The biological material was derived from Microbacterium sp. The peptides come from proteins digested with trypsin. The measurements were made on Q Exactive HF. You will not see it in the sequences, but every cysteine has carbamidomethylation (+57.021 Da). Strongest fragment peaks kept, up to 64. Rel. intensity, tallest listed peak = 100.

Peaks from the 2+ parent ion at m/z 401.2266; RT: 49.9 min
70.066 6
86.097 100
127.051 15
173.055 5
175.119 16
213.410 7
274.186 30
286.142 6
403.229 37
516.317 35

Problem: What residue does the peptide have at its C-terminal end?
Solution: It is arginine (R).

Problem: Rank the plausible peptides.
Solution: GDLLEVR
Certainty: almost certain, 99%
Lower-ranked matches: -

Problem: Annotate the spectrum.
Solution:
ion	m/z
imm(L/I)	86.097
b_2	173.055
y_1	175.119
y_2	274.186
b_3	286.142
y_3	403.229
y_4	516.317

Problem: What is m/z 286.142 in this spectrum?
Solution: The ion observed at m/z 286.142 is b_3. It represents the first 3 residues (GDL), charge 1+.

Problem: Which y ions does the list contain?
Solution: y1, y2, y3 and y4.

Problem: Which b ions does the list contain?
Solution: b2 and b3.

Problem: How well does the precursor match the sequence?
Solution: Calculated m/z 401.2269 implies an error of -0.7 ppm.